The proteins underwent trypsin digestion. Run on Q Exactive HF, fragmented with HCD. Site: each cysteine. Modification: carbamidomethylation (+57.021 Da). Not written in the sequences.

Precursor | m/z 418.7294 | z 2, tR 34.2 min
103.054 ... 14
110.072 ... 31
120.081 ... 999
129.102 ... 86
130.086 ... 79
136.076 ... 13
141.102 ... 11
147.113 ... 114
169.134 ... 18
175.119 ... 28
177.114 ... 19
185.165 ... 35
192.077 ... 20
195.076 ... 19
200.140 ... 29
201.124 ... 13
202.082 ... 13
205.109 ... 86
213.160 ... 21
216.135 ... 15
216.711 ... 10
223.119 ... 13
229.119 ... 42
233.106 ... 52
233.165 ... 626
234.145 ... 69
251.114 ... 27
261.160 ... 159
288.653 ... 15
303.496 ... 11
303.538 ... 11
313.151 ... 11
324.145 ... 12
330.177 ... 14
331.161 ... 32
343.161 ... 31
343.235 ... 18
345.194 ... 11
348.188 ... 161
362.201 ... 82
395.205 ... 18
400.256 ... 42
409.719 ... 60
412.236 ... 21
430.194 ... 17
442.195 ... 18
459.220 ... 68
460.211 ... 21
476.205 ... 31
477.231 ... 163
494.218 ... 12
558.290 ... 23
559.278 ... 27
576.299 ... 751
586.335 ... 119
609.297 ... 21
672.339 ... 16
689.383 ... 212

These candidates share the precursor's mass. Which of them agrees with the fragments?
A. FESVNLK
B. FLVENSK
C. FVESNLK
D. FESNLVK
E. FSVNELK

Candidate B. Number of matched b and y ions: 3 for A, 9 for B, 3 for C, 3 for D and 3 for E.

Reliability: near certain, 99%
Fragment ions: 147.113 -> y1; 234.145 -> y2; 348.188 -> y3; 477.231 -> y4; 576.299 -> y5; 288.653 -> y5++; 689.383 -> y6; 345.194 -> y6++; 261.160 -> b2; 129.102 -> y1-H2O; 130.086 -> y1-NH3; 216.135 -> y2-H2O; 330.177 -> y3-H2O; 331.161 -> y3-NH3; 459.220 -> y4-H2O; 558.290 -> y5-H2O; 559.278 -> y5-NH3; 672.339 -> b6-H2O; 233.165 -> a2; 185.165 -> int. LV-CO; 201.124 -> int. VE-CO; 202.082 -> int. NS; 213.160 -> int. LV; 229.119 -> int. VE; 343.161 -> int. VEN; 430.194 -> int. VENS; 120.081 -> imm F